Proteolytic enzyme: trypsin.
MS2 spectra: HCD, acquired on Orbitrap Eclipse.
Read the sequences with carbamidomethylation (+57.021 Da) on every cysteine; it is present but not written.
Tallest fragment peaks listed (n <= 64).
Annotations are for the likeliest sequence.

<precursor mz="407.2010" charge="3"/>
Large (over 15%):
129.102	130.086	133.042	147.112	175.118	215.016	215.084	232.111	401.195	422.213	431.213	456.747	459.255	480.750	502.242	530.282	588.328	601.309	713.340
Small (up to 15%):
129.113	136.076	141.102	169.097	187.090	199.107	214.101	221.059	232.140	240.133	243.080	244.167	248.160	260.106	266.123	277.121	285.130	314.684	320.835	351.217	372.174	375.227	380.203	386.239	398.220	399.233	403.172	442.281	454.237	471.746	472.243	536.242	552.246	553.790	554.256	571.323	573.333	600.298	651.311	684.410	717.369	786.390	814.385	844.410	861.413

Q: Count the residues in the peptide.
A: A total of 10 residues.

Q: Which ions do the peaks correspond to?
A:
m/z 147.112: y1 +K
m/z 248.160: y2 +T
m/z 459.255: y4 +PN
m/z 431.213: y7^2 +MRD
m/z 480.750: y8^2 +V
m/z 320.835: y8^3
m/z 530.282: y9^2 +V
m/z 260.106: b2 +CV
m/z 129.102: y1-H2O
m/z 130.086: y1-NH3
m/z 422.213: y7-H2O^2
m/z 471.746: y8-H2O^2
m/z 133.042: a1
m/z 232.111: a2
m/z 401.195: parent-H2O^3
m/z 403.172: int. MRD
m/z 502.242: int. VMRD
m/z 129.113: imm. R

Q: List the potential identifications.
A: CVVMRDPNTK [0.99]